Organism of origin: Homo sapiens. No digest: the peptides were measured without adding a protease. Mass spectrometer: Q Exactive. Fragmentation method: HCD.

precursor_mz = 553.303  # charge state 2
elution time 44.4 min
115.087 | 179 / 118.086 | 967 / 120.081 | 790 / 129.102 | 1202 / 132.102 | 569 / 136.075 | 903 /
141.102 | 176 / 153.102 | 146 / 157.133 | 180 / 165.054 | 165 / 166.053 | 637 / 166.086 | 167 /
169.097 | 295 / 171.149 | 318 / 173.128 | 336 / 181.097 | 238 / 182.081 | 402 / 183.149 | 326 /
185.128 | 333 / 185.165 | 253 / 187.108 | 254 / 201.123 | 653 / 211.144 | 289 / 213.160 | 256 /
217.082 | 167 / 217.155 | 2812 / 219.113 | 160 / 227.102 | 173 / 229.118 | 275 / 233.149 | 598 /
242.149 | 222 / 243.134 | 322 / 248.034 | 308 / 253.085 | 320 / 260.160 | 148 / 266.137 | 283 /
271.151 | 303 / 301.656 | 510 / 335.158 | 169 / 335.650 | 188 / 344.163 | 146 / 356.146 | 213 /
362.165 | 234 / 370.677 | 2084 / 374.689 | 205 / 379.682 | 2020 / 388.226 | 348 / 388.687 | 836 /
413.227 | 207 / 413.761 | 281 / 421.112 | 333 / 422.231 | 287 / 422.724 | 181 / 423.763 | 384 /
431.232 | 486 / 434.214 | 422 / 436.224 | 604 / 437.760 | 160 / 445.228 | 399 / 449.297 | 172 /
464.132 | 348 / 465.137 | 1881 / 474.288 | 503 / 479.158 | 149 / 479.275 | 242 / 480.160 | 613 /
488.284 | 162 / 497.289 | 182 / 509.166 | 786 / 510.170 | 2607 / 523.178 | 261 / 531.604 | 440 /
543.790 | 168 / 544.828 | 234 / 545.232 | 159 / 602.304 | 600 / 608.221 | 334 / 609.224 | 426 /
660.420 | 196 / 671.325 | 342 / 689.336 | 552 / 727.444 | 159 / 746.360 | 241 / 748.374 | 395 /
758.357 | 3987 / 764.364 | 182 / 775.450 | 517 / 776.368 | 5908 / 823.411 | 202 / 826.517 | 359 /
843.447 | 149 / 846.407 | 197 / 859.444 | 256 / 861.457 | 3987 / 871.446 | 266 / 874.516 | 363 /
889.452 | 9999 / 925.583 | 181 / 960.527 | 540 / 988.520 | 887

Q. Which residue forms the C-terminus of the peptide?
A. Valine (V).

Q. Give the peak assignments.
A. y1 (118.09), imm Y (136.08), internal-PA-CO (141.10), internal-PA (169.10), internal-SL-CO (173.13), internal-LV-CO (185.17), internal-SL (201.12), internal-LV (213.16), y2 (217.16), b2 (271.15), b5(2+) (301.66), b7-H2O(2+) (379.68), b7(2+) (388.69), b3 (434.21), b8-H2O(2+) (436.22), b8(2+) (445.23), b5 (602.30), b6-H2O (671.33), b6 (689.34), a7 (748.37), b7-H2O (758.36), b7 (776.37), a8 (861.46), b8-H2O (871.45), b8 (889.45), a9 (960.53), b9 (988.52)

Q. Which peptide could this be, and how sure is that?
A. NRYPASSLVV (99%)

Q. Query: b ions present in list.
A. b2, b3, b5, b6, b7, b8 and b9.

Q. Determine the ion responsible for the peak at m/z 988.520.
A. For m/z 988.520, the assignment is b9: the first 9 residues (NRYPASSLV), charge 1+.